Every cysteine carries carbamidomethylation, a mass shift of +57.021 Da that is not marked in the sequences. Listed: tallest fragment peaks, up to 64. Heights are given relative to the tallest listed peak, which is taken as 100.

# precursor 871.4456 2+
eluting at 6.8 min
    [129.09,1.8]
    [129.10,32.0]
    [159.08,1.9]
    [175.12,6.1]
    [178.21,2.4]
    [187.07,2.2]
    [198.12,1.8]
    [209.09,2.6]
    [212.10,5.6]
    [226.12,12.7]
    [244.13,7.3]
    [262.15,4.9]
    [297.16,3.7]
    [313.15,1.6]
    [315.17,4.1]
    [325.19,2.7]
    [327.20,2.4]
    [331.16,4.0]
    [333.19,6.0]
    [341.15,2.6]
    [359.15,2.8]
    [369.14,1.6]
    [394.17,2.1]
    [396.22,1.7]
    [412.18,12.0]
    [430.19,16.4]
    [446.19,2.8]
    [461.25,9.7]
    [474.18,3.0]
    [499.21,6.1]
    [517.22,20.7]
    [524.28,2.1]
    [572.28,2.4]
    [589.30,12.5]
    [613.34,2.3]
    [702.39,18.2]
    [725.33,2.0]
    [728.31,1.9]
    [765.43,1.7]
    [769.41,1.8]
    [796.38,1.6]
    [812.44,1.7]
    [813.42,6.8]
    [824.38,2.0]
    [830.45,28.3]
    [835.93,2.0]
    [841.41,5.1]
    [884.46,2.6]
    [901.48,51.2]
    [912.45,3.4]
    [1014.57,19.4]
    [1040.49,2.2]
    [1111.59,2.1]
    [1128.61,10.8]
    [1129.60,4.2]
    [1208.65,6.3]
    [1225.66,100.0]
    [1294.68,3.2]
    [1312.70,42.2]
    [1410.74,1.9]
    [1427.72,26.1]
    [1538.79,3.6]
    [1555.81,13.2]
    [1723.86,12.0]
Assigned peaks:
m/z 175.12: y1 +R
m/z 262.15: y2 +S
m/z 333.19: y3 +A
m/z 461.25: y4 +Q
m/z 589.30: y5 +Q
m/z 702.39: y6 +L
m/z 830.45: y7 +Q
m/z 901.48: y8 +A
m/z 1014.57: y9 +L
m/z 1128.61: y10 +N
m/z 1225.66: y11 +P
m/z 613.34: y11++
m/z 1312.70: y12 +S
m/z 1427.72: y13 +D
m/z 1555.81: y14 +K
m/z 835.93: y15++ +D
m/z 187.07: b2 +AD
m/z 315.17: b3 +K
m/z 430.19: b4 +D
m/z 517.22: b5 +S
m/z 728.31: b7 +PN
m/z 841.41: b8 +L
m/z 912.45: b9 +A
m/z 1040.49: b10 +Q
m/z 572.28: y5-NH3
m/z 812.44: y7-H2O
m/z 813.42: y7-NH3
m/z 884.46: y8-NH3
m/z 1111.59: y10-NH3
m/z 1208.65: y11-NH3
m/z 1294.68: y12-H2O
m/z 1538.79: y14-NH3
m/z 769.41: y14-H2O++
m/z 297.16: b3-H2O
m/z 412.18: b4-H2O
m/z 499.21: b5-H2O
m/z 824.38: b8-NH3
m/z 159.08: a2
m/z 212.10: internal PN
m/z 244.13: internal DK
m/z 313.15: internal KDS-H2O
m/z 325.19: internal PNL
m/z 331.16: internal KDS
m/z 359.15: internal DKD
m/z 396.22: internal PNLA
m/z 446.19: internal DKDS
m/z 524.28: internal PNLAQ
Call: ADKDSPNLAQLQQASR
Certainty: near certain
Mods: none; Chemical formula: C71H120N24O27; Theoretical neutral mass: 1740.8755 Da; Precursor mass error: +0.7 ppm

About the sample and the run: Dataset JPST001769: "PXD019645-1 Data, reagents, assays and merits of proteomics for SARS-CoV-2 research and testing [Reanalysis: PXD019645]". Digestion was done with trypsin. Mass spectrometer: Orbitrap Fusion Lumos.